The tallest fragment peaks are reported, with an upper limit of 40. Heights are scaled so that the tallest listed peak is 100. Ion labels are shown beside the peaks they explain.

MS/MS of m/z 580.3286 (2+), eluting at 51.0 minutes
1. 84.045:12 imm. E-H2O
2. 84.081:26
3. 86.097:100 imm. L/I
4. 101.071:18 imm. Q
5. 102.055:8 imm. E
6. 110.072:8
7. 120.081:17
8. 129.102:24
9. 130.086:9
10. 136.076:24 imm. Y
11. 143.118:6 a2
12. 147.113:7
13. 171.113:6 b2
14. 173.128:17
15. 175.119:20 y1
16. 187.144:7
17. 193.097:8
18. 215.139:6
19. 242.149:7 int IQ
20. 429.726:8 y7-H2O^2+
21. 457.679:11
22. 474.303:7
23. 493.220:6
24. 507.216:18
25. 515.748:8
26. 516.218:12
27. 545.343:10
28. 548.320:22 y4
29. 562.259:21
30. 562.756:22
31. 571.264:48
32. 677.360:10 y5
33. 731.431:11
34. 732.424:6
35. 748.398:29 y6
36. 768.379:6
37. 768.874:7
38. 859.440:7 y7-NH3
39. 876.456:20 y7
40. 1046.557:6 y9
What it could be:
1. LGIQAEPLYR, probability 0.99
Molecular formula: C53H86N14O15 | Monoisotopic mass: 1158.6397 Da | Precursor error: +2.5 ppm | Intensity explained: 48% | Observed mass: 1158.643 Da | Order not fixed by the main ion series: P7-Y9

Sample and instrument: The study's record names Homo sapiens and Mus musculus. Recorded for this sample: material: fetal cortex; time: third trimester; extract: postsynaptic density fraction. Digestion: trypsin. Acquired on Q Exactive with HCD.